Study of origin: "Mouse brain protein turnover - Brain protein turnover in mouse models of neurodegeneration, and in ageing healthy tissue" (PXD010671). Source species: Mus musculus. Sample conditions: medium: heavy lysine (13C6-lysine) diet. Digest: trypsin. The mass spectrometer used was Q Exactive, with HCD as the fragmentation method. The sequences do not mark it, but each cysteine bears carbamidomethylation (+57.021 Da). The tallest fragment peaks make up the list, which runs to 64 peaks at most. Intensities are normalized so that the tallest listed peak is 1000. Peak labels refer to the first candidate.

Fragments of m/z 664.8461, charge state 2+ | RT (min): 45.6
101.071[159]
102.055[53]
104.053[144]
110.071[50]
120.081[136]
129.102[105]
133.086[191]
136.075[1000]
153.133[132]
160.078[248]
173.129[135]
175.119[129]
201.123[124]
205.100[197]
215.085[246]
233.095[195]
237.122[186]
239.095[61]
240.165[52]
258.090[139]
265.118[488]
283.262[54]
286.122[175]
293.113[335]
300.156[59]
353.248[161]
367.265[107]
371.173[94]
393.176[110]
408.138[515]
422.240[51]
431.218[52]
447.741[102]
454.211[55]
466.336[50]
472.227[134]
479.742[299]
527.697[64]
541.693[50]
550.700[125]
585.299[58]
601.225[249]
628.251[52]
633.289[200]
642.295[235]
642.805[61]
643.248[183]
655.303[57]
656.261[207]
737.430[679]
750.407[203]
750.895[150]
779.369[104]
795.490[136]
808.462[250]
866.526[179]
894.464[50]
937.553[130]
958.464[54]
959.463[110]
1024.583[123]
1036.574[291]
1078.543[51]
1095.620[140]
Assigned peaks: {"y1": 153.133, "y3": 367.265, "y6": 737.430, "y7": 808.462, "y9": 1036.574, "b2": 293.113, "b3": 408.138, "a2": 265.118, "int DLA": 300.156, "int PCI": 371.173, "imm. E": 102.055, "imm. Y": 136.075}
Interpretation: YEDLAPCITLK(+6.02)
Confidence in the match: firm, 99%
Chemical formula: C53[13C]6H95N13O19S
Calculated monoisotopic mass: 1327.6789 Da
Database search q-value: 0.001
From protein: Tripeptidyl-peptidase 2 (Tpp2, Q64514)
Position in protein: 781-791
Organism: Mus musculus
Neutral mass: 1327.678 Da
Order not shown by the fragments: Y1-E2, P6-I8, T9-L10